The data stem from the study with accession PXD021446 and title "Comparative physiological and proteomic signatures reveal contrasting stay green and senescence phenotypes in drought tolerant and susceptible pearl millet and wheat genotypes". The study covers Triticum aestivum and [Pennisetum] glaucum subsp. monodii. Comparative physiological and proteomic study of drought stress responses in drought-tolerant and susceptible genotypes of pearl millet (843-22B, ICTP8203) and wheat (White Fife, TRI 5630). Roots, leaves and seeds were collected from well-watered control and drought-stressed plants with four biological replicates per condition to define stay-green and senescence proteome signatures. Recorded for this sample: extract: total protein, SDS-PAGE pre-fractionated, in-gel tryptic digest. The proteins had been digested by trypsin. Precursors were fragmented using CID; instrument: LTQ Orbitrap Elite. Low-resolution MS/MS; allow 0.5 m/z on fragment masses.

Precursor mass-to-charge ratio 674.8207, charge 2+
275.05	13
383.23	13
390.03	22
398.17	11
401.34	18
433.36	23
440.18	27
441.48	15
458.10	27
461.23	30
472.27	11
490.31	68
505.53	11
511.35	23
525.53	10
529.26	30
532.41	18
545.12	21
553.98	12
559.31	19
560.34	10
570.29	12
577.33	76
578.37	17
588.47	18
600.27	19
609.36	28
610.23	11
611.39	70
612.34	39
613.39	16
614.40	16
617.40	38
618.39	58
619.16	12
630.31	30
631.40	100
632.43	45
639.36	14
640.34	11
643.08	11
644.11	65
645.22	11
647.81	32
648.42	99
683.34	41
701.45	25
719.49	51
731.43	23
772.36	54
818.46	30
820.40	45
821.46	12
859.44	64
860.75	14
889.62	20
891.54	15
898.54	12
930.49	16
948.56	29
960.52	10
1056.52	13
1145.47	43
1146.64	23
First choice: [Acetyl]-AEGTGATAASGSAAGK (very strong, 99%)
Modified residues: acetylation on the N-terminus
Calculated mass: 1347.6266 Da
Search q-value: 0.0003
From protein: UspA domain-containing protein (A0A3B6MMT4)
Residues the ladder does not order: S12-A14, G15-K16
Fragment ions:
ion	m/z
b4-H2O	383.23
b4	401.34
y5	433.36
b5-H2O	440.18
b5	458.10
y6-H2O	472.27
y6	490.31
b6-H2O	511.35
y13^2	525.53
b6	529.26
y14^2	553.98
y7-H2O	559.31
y7	577.33
y7 M+1	578.37
y15^2	618.39
b7	630.31
y8	648.42
b8-H2O	683.34
b8 or y9-H2O	701.45
y9	719.49
b9	772.36
y10	820.40
y10 M+1	821.46
b10	859.44
y11	891.54
y12-H2O	930.49
y12	948.56
b13-H2O	1056.52
b14	1145.47
b14 M+1	1146.64